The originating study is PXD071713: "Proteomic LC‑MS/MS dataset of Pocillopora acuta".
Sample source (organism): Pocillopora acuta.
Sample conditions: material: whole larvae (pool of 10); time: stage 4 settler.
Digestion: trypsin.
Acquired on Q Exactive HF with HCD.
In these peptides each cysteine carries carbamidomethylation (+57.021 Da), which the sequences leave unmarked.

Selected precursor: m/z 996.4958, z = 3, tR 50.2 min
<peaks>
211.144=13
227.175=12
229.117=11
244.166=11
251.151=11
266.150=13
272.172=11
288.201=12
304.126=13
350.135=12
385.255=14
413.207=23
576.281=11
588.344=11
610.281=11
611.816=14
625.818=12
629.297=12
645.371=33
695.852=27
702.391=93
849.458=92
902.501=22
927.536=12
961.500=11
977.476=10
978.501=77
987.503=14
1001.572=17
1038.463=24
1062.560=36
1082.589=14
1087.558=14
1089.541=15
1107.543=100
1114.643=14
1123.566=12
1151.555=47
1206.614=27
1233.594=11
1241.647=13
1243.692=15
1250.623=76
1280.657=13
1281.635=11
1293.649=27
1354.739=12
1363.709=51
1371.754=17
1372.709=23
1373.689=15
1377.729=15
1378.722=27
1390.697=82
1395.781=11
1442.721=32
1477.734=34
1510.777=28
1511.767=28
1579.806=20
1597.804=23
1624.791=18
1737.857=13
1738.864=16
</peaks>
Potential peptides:
1. YGEFLYQHLVIFSPSVEEFGGSLNVR | probable
Theoretical neutral mass: 2986.4865 Da
Error: -7.0 ppm
Cleavages seen: 16 of 25
Measured neutral mass: 2986.466 Da
Order not shown by the fragments: Y1-E3, F4-L5, Y6-H8, S22-R26
Fragment ions: 1107.543 y10, 702.391 y7, 849.458 y8, 1390.697 y13, 978.501 y9, 1250.623 b10, 1363.709 b11, 1151.555 b9, 1477.734 y14, 645.371 y6, 1511.767 b12 iso1, 1510.777 b12, 695.852 y13 2+, 1293.649 y12, 1206.614 y11, 1038.463 b8, 1597.804 b13, 413.207 int PSVE, 1579.806 b13-H2O, 1624.791 y15, 1089.541 y10-H2O, 625.818 b10 2+, 350.135 b3, 1123.566 a9, 610.281 b5, 251.151 int HL, 229.117 int VE, 1233.594 b10-NH3, 576.281 b9 2+, 588.344 y5